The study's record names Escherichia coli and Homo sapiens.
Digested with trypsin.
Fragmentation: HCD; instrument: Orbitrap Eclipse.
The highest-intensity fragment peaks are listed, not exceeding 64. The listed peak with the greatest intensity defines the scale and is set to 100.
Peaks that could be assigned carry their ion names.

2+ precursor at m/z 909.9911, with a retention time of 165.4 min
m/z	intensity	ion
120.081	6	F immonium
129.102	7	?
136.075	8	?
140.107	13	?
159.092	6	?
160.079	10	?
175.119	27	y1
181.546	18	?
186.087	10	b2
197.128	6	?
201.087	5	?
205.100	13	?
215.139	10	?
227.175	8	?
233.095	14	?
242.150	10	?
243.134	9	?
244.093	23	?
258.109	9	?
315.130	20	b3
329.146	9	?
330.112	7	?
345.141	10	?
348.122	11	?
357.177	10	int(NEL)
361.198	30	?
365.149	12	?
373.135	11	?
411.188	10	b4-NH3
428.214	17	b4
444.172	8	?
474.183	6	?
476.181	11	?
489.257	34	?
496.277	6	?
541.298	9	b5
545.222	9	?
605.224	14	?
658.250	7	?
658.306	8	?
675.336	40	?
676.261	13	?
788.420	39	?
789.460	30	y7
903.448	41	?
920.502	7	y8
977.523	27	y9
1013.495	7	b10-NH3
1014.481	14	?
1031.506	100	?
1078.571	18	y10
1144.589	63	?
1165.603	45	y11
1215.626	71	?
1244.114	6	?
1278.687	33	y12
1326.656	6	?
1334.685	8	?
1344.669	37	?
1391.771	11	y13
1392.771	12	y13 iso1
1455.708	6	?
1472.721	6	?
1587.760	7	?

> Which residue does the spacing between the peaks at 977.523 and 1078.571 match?
The spacing of 101.048 matches threonine (T), whose residue mass is 101.048.

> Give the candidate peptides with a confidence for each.
ANELLLSTGMPGSFLIR
How sure: high
Looks chimeric with: MTDQEAIQDLWQWR, 2+, precursor 910.42. Ions: b2 = 233.095 | b3 = 348.122 | y2 = 361.198 | b4 = 476.181 | y3 = 489.257 | b5 = 605.224 | y4 = 675.336 | b6 = 676.261 | y5 = 788.420 | y6 = 903.448 | y7 = 1031.506 | y8 = 1144.589 | y9 = 1215.626 | y10 = 1344.669 | y11 = 1472.721 | y12 = 1587.760